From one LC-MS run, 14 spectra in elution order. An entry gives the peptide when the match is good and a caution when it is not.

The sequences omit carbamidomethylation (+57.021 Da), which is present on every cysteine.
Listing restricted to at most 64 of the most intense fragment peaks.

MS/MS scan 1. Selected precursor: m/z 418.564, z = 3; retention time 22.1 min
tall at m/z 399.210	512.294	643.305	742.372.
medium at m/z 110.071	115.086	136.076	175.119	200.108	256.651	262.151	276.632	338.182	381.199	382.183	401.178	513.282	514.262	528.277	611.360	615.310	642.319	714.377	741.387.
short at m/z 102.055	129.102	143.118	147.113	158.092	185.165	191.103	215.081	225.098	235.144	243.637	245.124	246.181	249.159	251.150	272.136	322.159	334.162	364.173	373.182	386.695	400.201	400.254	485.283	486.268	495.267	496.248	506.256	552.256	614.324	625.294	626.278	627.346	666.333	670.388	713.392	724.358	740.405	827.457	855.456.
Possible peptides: no peptide assigned

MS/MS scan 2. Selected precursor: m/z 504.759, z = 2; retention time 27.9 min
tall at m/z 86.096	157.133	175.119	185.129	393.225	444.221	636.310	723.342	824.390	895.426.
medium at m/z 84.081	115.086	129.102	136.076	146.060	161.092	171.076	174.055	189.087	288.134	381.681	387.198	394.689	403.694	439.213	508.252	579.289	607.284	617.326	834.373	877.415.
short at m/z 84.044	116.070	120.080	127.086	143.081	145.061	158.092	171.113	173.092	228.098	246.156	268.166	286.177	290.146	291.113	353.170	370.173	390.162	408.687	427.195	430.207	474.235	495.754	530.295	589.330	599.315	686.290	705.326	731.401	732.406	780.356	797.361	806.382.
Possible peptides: none found

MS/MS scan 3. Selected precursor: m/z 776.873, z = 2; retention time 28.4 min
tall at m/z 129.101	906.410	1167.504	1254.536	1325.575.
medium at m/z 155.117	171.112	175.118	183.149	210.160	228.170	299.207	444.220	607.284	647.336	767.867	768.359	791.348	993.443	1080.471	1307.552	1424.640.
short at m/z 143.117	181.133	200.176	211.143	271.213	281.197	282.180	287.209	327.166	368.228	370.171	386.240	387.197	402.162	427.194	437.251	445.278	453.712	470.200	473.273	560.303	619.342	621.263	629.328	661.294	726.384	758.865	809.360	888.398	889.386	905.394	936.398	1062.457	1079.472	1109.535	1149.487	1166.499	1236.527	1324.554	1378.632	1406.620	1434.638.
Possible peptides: unassigned

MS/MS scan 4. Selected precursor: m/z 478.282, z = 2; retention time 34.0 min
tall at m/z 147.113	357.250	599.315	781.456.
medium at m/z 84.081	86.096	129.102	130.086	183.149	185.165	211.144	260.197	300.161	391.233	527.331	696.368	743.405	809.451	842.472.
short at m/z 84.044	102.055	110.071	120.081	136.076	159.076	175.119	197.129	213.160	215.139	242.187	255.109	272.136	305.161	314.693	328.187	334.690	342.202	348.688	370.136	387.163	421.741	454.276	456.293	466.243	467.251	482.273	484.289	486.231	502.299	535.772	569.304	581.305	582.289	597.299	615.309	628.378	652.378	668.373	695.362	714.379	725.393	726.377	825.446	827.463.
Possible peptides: no reliable match

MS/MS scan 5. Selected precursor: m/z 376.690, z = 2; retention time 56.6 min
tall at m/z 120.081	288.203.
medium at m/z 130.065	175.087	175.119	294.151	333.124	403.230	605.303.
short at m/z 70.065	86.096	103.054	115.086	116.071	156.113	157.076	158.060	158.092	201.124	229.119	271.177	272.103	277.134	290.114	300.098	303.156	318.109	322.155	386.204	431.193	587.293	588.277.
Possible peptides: no peptide assigned

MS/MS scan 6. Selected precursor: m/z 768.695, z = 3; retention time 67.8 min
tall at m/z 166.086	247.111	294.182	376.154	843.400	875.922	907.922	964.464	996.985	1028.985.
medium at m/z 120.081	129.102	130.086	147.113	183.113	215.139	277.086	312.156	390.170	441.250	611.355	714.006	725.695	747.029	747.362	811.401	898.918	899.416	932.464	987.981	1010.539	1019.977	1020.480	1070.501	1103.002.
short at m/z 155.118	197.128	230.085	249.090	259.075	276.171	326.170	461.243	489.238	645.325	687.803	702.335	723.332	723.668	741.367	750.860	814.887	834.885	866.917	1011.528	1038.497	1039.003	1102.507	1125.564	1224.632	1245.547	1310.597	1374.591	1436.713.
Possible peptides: no peptide assigned
Some peaks fit a peptide that may have been co-isolated: VM(ox)EIEGQM(ox)EVDRNEGLFFK, 3+, precursor 768.36. Ions: y1 147.113, b2 247.111, y2 294.182, b3 376.154, y3 441.250, b4 489.238, y5 611.355, y8 1010.539, y9 1125.564, y10 1224.632

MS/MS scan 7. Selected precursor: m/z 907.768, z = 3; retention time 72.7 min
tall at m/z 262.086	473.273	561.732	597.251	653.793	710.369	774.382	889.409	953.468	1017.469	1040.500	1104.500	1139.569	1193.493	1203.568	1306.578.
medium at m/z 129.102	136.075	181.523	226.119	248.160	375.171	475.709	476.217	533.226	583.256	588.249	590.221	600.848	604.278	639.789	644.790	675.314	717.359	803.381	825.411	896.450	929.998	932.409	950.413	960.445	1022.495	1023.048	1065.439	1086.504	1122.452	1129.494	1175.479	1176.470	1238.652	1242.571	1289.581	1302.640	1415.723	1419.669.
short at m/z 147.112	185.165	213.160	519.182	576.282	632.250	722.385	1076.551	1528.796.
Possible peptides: unassigned

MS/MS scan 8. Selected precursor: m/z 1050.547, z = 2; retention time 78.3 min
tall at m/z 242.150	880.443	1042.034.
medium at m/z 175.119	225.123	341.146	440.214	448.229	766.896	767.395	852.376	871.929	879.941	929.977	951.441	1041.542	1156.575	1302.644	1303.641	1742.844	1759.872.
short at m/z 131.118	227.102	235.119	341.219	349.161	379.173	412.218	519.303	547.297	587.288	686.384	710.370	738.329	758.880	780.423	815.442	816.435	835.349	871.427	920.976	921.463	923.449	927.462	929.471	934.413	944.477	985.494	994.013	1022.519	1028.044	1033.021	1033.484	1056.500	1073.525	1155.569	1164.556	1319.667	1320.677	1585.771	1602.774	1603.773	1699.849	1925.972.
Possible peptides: no confident match

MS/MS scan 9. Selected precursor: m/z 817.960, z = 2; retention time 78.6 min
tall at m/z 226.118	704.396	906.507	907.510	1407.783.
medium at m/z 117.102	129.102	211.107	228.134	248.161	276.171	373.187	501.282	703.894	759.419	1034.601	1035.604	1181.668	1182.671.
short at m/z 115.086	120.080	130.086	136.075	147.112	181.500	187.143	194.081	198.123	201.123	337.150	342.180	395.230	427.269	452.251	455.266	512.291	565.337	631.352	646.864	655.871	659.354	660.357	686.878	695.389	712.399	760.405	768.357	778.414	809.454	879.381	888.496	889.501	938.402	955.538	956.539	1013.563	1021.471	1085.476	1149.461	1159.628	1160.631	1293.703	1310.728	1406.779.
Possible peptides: no peptide assigned
Some peaks fit a peptide that may have been co-isolated: VQPQFKPPFLGFTK, 2+, precursor 817.46. Ions: y1 147.112, b2 228.134, y2 248.161, y3 395.230, y4 452.251, y5 565.337, y6 712.399, y7 809.454, y8 906.507, y9 1034.601, y10 1181.668, b10 1182.671, y12 1406.779

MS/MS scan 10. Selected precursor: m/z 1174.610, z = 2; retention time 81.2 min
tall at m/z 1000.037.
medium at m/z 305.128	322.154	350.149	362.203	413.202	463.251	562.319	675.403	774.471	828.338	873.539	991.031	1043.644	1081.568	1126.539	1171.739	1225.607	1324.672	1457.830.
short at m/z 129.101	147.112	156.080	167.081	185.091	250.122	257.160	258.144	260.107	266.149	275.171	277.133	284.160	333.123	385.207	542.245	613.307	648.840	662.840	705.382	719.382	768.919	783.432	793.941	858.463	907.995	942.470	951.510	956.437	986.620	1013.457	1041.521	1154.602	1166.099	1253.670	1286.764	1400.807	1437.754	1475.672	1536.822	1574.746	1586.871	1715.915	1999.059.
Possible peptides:
1. WYPSVEEGNDKGIVVLVTSQK, 99%
Fragment ions:
129.101,y1-H2O
147.112,y1
167.081,int PS-H2O
185.091,int PS
257.160,y2-H2O
258.144,y2-NH3
266.149,int PSV-H2O
275.171,y2
284.160,int PSV
322.154,a2
350.149,b2
362.203,y3
413.202,int PSVE
463.251,y4
542.245,int PSVEE
562.319,y5
675.403,y6
774.471,y7
793.941,y15(2+)
858.463,y16(2+)
873.539,y8
907.995,y17(2+)
951.510,y18(2+)
986.620,y9
991.031,y19-H2O(2+)
1000.037,y19(2+)
1043.644,y10
1081.568,y20(2+)
1166.099,precursor-NH3(2+)
1171.739,y11
1286.764,y12
1400.807,y13
1457.830,y14
1475.672,b13
1574.746,b14
1586.871,y15
1715.915,y16
1999.059,y19

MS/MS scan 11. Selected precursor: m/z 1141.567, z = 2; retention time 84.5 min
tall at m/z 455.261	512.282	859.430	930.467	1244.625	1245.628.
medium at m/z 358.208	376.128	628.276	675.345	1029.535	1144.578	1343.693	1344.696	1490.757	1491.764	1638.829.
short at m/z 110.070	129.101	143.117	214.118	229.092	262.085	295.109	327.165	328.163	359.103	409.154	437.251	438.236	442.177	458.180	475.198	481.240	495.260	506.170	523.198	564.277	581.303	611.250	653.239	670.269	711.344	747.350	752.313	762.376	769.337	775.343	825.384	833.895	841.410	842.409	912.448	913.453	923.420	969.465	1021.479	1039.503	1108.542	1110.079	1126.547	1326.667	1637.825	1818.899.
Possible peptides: none found

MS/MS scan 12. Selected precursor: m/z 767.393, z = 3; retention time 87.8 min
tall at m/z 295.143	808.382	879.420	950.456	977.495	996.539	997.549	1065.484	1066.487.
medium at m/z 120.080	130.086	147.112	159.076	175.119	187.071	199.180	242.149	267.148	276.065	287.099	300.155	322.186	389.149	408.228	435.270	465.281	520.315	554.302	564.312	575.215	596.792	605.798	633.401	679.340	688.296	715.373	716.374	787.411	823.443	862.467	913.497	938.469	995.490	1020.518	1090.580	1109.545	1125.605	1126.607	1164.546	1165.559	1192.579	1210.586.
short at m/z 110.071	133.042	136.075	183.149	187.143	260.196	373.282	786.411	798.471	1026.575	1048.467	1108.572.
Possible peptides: no peptide assigned
Some peaks fit a peptide that may have been co-isolated: GEICDINGNCVDAAEDELFR, 3+, precursor 766.33. Ions: y1 175.119, b2 187.071, b3 300.155, y2 322.186, y3 435.270, y4 564.312, b5 575.215, y5 679.340, b6 688.296, y6 808.382, y7 879.420, y8 950.456, y9 1065.484, y10 1164.546

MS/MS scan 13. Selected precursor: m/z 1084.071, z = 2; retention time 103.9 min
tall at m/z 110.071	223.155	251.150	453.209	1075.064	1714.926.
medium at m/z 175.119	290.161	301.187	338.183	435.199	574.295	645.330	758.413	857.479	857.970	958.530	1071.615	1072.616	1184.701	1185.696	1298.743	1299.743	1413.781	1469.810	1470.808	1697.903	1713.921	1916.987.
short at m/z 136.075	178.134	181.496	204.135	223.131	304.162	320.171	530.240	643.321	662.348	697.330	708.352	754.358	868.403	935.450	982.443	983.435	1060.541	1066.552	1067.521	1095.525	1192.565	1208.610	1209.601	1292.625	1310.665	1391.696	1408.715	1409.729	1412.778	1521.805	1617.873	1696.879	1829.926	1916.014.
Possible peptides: no reliable match
Some peaks fit a peptide that may have been co-isolated: HLSDPFGNNLLTVIAGNVER, 2+, precursor 1083.57. Ions: y1 175.119, b2 251.150, y2 304.162, b3 338.183, b4 453.209, y5 574.295, y6 645.330, b6 697.330, y7 758.413, y8 857.479, y9 958.530, b9 982.443, y10 1071.615, b10 1095.525, y11 1184.701, b11 1208.610, y12 1298.743, b13 1408.715, y13 1412.778, y14 1469.810, b14 1521.805, y16 1713.921

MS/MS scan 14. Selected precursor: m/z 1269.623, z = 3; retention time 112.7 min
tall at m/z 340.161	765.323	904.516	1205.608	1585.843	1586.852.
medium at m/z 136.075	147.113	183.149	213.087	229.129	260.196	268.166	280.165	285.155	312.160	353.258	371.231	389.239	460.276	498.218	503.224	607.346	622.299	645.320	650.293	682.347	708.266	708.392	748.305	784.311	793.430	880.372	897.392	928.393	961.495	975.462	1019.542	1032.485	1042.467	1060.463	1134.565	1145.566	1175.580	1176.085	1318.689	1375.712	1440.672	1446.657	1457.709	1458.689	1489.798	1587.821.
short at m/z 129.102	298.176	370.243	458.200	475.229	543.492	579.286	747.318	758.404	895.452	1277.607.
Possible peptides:
1. INGLPDVGEGNDLYPGGQYFDPLGLADDPVTFAELK, 90%
Fragment ions:
129.102,y1-H2O
136.075,imm(Y)
147.113,y1
213.087,int PD
260.196,y2
268.166,int GLP
280.165,int PVT-H2O
285.155,b3
298.176,int PVT
340.161,int PGGQ
371.231,y3-H2O
389.239,y3
460.276,y4
498.218,int PDVGE
503.224,int PGGQY
607.346,y5
645.320,int PVTFAE
650.293,int PGGQYF
708.392,y6
793.430,y15(2+)
895.452,b9
904.516,y8
1019.542,y9
1134.565,y10
1175.580,y22(2+)
1176.085,y22(2+) iso1
1205.608,y11
1277.607,b13-NH3
1318.689,y12
1375.712,y13
1440.672,b14-NH3
1585.843,y15
1586.852,y15 iso1

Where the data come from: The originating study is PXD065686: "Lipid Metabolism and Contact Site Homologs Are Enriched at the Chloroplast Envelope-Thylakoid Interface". The origin of the sample is Lathyrus oleraceus. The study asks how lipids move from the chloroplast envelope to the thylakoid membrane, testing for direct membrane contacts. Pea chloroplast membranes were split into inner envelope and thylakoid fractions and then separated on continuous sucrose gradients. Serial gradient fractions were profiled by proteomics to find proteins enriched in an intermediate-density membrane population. Conditions of this sample: material: chloroplast membrane fraction; extract: sucrose gradient membrane fraction, in-gel tryptic digest. For digestion, trypsin was used. Acquisition instrument: Orbitrap Eclipse.